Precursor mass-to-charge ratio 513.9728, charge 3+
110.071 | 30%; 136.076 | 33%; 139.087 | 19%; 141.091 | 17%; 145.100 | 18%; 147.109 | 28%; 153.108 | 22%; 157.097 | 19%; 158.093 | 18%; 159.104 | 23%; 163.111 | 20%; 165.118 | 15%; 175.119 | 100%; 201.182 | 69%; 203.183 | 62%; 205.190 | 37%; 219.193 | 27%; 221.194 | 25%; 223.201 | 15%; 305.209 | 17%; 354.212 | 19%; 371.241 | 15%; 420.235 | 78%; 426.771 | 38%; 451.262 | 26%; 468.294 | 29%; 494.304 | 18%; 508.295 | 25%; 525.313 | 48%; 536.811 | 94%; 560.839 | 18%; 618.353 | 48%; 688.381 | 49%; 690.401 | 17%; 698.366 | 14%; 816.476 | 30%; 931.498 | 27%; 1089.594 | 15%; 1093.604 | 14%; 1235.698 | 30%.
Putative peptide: (itraq8)-DK(itraq8)YGPPVR
Chance of being right: 99%
Next best: none
Theoretical neutral mass: 1538.9030 Da; Error: -4.2 ppm; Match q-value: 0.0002; Neutral mass: 1538.897 Da; Order not shown by the fragments: P6-V7
Explained peaks: 175.119 (y1+) | 536.811 (b4++) | 420.235 (b1+) | 688.381 (y6+) | 525.313 (y5+) | 426.771 (b2++) | 136.076 (imm. Y) | 468.294 (y4+) | 451.262 (y4-NH3+) | 508.295 (p-NH3+++) | 354.212 (y3-NH3+) | 560.839 (y7++) | 158.093 (y1-NH3+) | 371.241 (y3+)

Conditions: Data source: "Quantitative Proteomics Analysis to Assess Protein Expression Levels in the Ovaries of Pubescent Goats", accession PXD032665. The sample under study is from Capra hircus. The sample was digested using trypsin. Instrument of acquisition: Q Exactive HF.